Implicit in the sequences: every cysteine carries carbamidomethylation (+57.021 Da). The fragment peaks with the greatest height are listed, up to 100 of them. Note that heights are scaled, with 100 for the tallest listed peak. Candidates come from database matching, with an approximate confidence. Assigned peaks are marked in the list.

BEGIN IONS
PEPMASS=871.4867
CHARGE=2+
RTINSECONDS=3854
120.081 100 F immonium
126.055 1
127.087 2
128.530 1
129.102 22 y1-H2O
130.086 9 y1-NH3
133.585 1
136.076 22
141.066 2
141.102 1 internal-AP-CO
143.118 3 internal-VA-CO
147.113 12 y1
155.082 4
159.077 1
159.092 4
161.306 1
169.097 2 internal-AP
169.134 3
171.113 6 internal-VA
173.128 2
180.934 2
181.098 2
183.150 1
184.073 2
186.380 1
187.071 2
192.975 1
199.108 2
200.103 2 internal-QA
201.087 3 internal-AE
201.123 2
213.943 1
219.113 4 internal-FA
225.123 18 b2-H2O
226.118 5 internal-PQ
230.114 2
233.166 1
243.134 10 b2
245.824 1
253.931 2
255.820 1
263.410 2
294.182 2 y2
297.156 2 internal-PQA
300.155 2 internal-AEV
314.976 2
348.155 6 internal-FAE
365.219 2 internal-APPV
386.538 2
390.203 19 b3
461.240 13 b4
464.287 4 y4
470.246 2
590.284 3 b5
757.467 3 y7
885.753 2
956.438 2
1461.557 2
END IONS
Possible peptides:
1. [Acetyl]-SIFAEVPQAPPVAVFK: 90%
Mods: acetylation on the N-terminus | Precursor mass error: +7.9 ppm | Matched intensity: 76% | Bond coverage: 8 of 15 | Order not fixed by the main ion series: S1-I2, V6-A9, P10-V12, A13-V14

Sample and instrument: Conditions of this sample: organism: Vibrio anguillarum. The protease here was trypsin. Which instrument and fragmentation? Q Exactive and HCD.